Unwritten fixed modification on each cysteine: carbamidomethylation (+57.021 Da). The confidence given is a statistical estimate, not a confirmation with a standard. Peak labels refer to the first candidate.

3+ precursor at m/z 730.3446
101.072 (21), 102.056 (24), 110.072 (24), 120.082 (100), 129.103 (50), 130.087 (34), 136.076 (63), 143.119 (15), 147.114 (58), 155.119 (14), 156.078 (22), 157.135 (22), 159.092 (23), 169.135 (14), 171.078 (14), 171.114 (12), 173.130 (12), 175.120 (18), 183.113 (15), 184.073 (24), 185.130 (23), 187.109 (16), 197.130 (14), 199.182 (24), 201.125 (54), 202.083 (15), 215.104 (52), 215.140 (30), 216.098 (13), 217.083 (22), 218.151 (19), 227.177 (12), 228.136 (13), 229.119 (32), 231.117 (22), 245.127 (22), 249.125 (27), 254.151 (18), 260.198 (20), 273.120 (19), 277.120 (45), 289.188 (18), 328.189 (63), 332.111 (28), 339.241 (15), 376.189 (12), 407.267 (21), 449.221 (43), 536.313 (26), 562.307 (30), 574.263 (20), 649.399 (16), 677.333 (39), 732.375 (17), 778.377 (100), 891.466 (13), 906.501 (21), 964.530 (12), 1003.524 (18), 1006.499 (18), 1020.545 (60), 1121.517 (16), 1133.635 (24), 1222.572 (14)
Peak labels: 147.114 y(1) +K; 218.151 y(2) +A; 289.188 y(3) +A; 449.221 y(4) +C; 562.307 y(5) +I; 677.333 y(6) +D; 778.377 y(7) +T; 891.466 y(8) +I; 1006.499 y(9) +D; 1121.517 y(10) +D; 1222.572 y(11) +T; 202.083 b(3) +GSG; 273.120 b(4) +A; 129.103 y(1)-18; 130.087 y(1)-17; 201.125 y(2)-17; 184.073 b(3)-18; 574.263 b(7)-18; 245.127 a(4); 197.130 IT-18 internal; 215.140 IT internal; 216.098 SGA internal; 217.083 TD internal; 229.119 EV internal; 249.125 FE-28 internal; 277.120 FE internal; 332.111 TDD internal; 376.189 VFE internal; 102.056 Imm-E; 120.082 Imm-F; 136.076 Imm-Y
Proposed sequence: GSGAYGVFEVTDDITDICAAK - high, 99%
Molecular formula: C94H145N23O35S | Precursor error: +5.7 ppm | Explained intensity: 59% | Bond coverage: 13 of 20 | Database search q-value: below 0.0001 | Protein: Peroxisomal catalase (CAT1, O13289) | Protein's organism: Candida albicans | Precursor neutral mass: 2188.012 Da | Order not fixed by the main ion series: G1-G3, Y5-V10
Probable second peptide in the scan: VDLLNQEIEFLK [z=2] - 215.104 b(2); 260.198 y(2); 328.189 b(3); 407.267 y(3); 536.313 y(4); 649.399 y(5); 906.501 y(7); 1020.545 y(8); 1133.635 y(9)

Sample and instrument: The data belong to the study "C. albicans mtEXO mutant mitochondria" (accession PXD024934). Source species: Candida albicans. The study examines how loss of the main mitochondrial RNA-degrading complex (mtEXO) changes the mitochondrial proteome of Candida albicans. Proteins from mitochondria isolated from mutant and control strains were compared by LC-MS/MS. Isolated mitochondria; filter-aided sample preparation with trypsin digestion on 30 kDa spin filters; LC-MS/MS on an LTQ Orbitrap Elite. The sample: material: isolated mitochondria; extract: FASP trypsin digest. enzyme=trypsin. The peptide ions were fragmented by HCD; the mass spectrometer was LTQ Orbitrap Elite.